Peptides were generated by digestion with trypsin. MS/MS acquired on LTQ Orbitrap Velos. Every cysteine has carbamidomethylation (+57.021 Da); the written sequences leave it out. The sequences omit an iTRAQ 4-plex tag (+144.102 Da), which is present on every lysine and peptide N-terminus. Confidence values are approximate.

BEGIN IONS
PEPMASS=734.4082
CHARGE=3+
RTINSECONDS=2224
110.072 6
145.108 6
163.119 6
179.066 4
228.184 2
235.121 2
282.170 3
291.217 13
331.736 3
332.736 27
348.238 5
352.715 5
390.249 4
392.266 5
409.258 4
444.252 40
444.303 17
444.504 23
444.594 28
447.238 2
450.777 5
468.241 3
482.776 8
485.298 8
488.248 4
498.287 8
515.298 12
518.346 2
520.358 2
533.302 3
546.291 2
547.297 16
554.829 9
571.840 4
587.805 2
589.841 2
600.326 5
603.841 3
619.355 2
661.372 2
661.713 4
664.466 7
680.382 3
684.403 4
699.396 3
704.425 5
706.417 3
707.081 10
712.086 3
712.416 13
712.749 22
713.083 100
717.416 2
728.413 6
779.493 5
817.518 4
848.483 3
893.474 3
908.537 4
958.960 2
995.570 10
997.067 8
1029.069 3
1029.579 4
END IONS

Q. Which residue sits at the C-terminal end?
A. Lysine, K.

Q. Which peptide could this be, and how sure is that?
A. SKAELM(+15.99)EISEDKTK
Reliability: 99%

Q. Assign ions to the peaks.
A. tag ion 145.108 | y1 291.217 | y3²⁺ 332.736 | b4²⁺ 352.715 | y4²⁺ 390.249 | y2 392.266 | b5²⁺ 409.258 | b6²⁺ 482.776 | y6²⁺ 498.287 | b7²⁺ 547.297 | y7²⁺ 554.829 | b8²⁺ 603.841 | y8²⁺ 619.355 | y3 664.466 | b4 704.425 | precursor-CH4SO³⁺ 713.083 | precursor-H2O³⁺ 728.413 | y4 779.493 | y5 908.537 | y6 995.570 | b7-CH4SO 1029.579

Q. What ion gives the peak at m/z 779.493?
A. m/z 779.493, ion y4, the last 4 residues (DKTK), charge 1+.